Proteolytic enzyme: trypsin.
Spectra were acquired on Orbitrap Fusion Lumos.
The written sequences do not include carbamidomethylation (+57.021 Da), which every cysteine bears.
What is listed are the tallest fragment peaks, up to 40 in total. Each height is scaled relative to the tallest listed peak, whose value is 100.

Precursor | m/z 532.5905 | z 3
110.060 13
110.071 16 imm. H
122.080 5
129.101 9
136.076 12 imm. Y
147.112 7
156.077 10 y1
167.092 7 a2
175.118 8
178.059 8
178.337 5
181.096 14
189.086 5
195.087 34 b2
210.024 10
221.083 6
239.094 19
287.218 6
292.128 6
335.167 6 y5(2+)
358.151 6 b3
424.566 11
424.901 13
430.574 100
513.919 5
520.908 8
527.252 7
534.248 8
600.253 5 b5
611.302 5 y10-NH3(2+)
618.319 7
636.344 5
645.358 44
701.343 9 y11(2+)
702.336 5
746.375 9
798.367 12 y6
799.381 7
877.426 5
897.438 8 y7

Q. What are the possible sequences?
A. GHYQNVVEVREEH, 0.99

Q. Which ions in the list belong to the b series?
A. b2, b3 and b5.